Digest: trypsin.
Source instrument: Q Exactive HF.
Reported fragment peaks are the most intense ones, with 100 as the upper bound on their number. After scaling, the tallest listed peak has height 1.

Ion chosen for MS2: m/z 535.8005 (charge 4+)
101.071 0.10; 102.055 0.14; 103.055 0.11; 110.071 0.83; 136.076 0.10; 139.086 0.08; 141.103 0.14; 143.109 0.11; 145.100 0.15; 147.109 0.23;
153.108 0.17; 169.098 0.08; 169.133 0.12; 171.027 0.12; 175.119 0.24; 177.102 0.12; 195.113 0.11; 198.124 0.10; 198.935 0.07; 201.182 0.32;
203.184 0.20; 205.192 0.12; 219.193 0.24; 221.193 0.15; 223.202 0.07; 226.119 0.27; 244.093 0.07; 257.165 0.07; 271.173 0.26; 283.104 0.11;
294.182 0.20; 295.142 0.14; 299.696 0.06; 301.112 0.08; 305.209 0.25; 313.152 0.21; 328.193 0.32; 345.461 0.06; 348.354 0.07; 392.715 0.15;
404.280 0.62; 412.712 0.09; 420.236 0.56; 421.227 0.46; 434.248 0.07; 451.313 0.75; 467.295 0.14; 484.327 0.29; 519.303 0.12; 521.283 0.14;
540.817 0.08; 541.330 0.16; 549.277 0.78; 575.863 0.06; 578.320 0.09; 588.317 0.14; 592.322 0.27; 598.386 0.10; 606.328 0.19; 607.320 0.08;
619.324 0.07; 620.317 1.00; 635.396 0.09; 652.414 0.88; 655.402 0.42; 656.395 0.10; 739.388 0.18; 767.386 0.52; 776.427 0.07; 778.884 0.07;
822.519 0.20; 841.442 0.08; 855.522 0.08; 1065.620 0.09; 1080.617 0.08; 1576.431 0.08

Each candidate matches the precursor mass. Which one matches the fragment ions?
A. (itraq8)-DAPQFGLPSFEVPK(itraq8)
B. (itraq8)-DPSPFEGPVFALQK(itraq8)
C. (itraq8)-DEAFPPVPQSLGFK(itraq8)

C, which is (itraq8)-DEAFPPVPQSLGFK(itraq8).

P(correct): 99%
Annotated peaks: 451.313 [y1] | 598.386 [y2] | 299.696 [y2++] | 655.402 [y3] | 855.522 [y5] | 1080.617 [y7] | 540.817 [y7++] | 420.236 [b1] | 549.277 [b2] | 620.317 [b3] | 767.386 [b4] | 521.283 [a2] | 592.322 [a3] | 739.388 [a4] | 101.071 [imm Q] | 102.055 [imm E] | 305.209 [intact tag]